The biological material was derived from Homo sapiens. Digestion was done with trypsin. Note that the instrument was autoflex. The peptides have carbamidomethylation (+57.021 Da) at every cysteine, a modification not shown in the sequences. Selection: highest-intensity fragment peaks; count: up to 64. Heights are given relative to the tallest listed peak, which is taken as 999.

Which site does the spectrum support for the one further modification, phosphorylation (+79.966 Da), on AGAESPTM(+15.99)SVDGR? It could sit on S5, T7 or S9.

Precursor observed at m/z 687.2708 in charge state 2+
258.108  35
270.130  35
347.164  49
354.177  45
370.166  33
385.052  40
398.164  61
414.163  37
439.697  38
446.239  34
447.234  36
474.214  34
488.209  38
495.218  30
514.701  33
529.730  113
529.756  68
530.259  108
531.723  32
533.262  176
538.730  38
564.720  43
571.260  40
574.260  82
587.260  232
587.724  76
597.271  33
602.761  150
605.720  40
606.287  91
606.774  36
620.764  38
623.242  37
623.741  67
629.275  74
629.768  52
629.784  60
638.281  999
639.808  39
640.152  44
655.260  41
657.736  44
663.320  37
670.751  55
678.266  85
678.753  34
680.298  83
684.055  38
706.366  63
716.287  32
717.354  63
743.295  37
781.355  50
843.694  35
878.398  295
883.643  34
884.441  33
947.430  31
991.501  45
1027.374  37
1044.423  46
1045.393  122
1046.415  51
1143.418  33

The modification is located at S5, i.e. AGAES(+79.97)PTM(+15.99)SVDGR. For y8²⁺ at 439.697, y7 at 781.355 and y8 at 878.398, S5 gives a match and placement on T7 gives none. Supporting ion data: y5 at 533.262, y6 at 680.298 and y8 at 878.398. Fit: S5, not S9.

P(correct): 99%
Peak labels:
  258.108 int(GAE)
  347.164 y3
  398.164 b5-H3PO4
  439.697 y8²⁺
  446.239 y4
  474.214 y9-H3PO4²⁺
  495.218 b6-H3PO4
  533.262 y5
  538.730 y10-H3PO4²⁺
  574.260 y11-H3PO4²⁺
  587.724 y10²⁺
  602.761 y12-H3PO4²⁺
  623.242 y11²⁺
  638.281 p-H3PO4²⁺
  678.266 p-H2O²⁺
  678.753 p-NH3²⁺
  680.298 y6
  743.295 b8-H3PO4
  781.355 y7
  878.398 y8
  947.430 y9-H3PO4
  1027.374 b10
  1044.423 b11-H3PO4
  1045.393 y9